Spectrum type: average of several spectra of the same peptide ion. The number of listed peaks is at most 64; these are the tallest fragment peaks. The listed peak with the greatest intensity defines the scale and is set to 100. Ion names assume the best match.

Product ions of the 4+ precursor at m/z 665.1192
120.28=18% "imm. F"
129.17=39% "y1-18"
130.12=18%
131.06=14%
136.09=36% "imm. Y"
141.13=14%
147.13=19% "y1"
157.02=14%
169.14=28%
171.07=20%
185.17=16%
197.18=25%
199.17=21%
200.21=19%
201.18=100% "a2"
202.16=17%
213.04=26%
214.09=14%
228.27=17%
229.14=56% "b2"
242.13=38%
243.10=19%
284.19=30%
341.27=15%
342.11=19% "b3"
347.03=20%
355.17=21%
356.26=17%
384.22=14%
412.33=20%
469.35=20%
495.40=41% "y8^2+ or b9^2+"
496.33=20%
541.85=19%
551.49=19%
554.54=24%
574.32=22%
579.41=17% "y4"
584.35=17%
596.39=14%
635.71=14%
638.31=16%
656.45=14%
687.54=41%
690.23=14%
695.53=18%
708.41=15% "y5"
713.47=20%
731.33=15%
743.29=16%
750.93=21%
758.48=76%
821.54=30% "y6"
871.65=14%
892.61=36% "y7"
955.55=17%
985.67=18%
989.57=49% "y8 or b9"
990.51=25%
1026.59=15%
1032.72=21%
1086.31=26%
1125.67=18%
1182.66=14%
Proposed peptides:
#1 DILQLYEGGIKLPDIPALEEFRK, 99%
Mods: none
Elemental formula: C123H197N29O36
Share of listed intensity explained: 31%

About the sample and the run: This sample is of Zea mays origin. Fragmented by HCD. MS2 resolution: low (0.5 m/z tolerance).